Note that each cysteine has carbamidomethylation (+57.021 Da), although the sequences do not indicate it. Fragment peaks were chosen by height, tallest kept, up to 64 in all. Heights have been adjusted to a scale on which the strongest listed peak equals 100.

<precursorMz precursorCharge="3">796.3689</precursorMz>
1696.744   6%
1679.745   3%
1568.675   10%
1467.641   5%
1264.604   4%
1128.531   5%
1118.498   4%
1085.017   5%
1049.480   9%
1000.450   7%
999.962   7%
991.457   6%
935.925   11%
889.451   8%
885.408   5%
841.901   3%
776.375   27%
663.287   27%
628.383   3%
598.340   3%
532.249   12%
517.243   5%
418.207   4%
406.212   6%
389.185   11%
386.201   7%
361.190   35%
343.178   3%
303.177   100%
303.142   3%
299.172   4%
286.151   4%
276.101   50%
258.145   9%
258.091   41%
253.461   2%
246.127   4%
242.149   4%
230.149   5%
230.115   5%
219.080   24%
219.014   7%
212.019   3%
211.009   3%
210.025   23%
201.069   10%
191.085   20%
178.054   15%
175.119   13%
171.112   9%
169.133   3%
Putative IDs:
  MSGLQTSFDRNTCILMNDQR, probability 0.99
Modifications: only the fixed ones
Elemental formula: C96H159N31O34S3
Theoretical neutral mass: 2386.0828 Da
Explained intensity: 80%
Cleavages seen: 15 of 19
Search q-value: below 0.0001
Protein match: Ribosomal protein L14, putative (LtaPh_3437500, A0A640KRQ9)
Position in protein: 140-159
Protein's organism: Leishmania tarentolae
Measured neutral mass: 2386.085 Da
Order not shown by the fragments: F8-T12
Interpreted peaks:
303.177: y2
276.101: b3
258.091: b3-H2O
361.190: a4
776.375: y6
663.287: y5
219.080: b2
191.085: a2
175.119: y1
532.249: y4
935.925: y15 2+
389.185: b4
201.069: b2-H2O
1049.480: y8
258.145: internal SGL
171.112: internal GL
889.451: y7
386.201: internal SGLQ
999.962: y16 2+
991.457: y16-NH3 2+
230.115: internal QT
1085.017: y18 2+
517.243: b5
1128.531: y19 2+
885.408: y14 2+
299.172: internal GLQ
242.149: internal LQ
418.207: y3
286.151: y2-NH3
841.901: y13 2+

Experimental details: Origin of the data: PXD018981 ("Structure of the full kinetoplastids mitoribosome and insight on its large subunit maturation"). Organisms in this study: Leishmania tarentolae and Trypanosoma cruzi cruzi. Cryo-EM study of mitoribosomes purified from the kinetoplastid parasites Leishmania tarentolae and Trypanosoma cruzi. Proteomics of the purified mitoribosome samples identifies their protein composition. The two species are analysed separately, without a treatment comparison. Cleaved with trypsin. The measurements used Q Exactive as the mass spectrometer and HCD for fragmentation.